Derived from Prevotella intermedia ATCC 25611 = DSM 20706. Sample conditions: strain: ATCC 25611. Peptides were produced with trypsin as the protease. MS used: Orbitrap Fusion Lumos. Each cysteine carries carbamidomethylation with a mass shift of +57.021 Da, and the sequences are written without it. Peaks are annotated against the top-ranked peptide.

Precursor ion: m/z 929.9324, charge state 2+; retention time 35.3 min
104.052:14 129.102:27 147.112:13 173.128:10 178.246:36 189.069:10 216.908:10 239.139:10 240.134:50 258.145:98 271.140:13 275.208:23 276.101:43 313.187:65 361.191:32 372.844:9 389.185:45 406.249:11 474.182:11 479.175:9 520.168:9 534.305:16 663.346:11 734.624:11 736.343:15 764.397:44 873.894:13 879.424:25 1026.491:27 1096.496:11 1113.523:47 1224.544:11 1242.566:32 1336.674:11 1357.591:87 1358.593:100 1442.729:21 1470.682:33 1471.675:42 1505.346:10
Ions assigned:
- immonium M, 104.052
- y1-18, 129.102
- y1, 147.112
- a2, 173.128
- internal GM, 189.069
- b3-18, 240.134
- b3, 258.145
- y2, 275.208
- internal SGM, 276.101
- a4, 361.191
- b4, 389.185
- y3, 406.249
- internal DTEQ, 474.182
- internal DESF, 479.175
- y4, 534.305
- y5, 663.346
- y6, 764.397
- y7, 879.424
- y8, 1026.491
- y9-17, 1096.496
- y9, 1113.523
- y10, 1242.566
- y11, 1357.591
- y11 isotope, 1358.593
- y12, 1470.682
- y12 isotope, 1471.675
Possible sequences:
1. ISGMIDESFDTEQMKK 99%
Molecular formula: C78H127N19O29S2; Calculated mass: 1857.8489 Da; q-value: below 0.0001; Precursor neutral mass: 1857.850 Da; Residues the ladder does not order: I1-G3